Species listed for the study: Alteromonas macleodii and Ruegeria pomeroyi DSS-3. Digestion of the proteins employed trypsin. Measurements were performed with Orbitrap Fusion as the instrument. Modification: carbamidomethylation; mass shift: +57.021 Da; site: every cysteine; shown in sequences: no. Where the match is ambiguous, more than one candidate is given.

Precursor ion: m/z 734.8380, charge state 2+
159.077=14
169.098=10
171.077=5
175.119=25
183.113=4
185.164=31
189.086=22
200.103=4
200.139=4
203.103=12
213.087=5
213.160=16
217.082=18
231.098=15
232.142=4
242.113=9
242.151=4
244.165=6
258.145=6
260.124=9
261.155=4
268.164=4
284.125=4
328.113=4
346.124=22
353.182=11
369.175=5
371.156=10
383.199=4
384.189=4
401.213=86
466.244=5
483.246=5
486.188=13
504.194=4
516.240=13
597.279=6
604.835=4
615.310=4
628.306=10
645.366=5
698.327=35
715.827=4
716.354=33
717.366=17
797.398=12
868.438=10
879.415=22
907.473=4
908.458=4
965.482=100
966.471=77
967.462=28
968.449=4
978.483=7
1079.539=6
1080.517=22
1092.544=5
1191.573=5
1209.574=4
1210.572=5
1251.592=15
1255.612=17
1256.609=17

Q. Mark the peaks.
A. 175.119: y1, 232.142: y2, 466.244: y4, 597.279: y5, 698.327: y6, 797.398: y7, 868.438: y8, 965.482: y9, 483.246: y9^2, 1080.517: y10, 1209.574: y11, 159.077: b2, 260.124: b3, 504.194: b5, 242.113: b3-18, 371.156: b4-18, 486.188: b5-18, 268.164: int. PAV, 284.125: int. DPA, 328.113: int. TED-18, 346.124: int. TED, 1210.572: y11+i

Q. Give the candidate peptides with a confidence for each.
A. SATEDPAVTMAYGR (prob. 0.99)

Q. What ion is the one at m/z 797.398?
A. The annotation at m/z 797.398 is y7, which stands for the last 7 residues (VTMAYGR), charge 1+.

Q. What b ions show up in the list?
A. b2, b3 and b5.